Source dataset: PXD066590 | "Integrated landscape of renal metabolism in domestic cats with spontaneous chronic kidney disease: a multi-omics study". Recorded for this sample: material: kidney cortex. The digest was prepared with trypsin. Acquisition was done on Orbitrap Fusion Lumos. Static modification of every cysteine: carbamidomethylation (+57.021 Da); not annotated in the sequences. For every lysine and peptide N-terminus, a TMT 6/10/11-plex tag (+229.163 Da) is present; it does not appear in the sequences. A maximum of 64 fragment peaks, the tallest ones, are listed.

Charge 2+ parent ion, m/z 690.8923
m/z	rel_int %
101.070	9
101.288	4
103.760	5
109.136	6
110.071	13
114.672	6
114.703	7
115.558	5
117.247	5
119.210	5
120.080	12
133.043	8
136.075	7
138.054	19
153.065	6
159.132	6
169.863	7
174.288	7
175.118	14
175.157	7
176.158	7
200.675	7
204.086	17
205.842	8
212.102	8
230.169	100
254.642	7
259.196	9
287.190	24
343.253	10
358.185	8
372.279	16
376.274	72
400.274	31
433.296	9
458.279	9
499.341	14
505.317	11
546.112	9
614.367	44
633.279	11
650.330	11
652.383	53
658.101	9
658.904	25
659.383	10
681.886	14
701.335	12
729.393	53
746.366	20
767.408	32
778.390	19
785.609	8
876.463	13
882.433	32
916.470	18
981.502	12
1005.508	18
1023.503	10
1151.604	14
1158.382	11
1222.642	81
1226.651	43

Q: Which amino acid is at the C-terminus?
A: K, lysine.

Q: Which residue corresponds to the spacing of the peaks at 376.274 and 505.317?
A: A difference of 129.043 is observed; it matches glutamate (E), residue mass 129.043.

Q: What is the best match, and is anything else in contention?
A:
1) GLVDDFEK (confident)

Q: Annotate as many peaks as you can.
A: 120.08 imm F, 230.17 tag ion, 259.20 a1, 287.19 b1, 372.28 a2, 376.27 y1, 400.27 b2, 499.34 b3, 505.32 y2, 614.37 b4, 652.38 y3, 681.89 precursor-18^2, 729.39 b5, 767.41 y4, 876.46 b6, 882.43 y5, 981.50 y6, 1005.51 b7

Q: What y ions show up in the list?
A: y1, y2, y3, y4, y5 and y6.

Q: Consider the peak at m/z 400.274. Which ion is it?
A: Identity of m/z 400.274: b2 - the first 2 residues (GL), charge 1+.

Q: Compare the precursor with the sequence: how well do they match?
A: Calculation gives m/z 690.8924, hence an error of -0.1 ppm.

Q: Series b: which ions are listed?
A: b1, b2, b3, b4, b5, b6 and b7.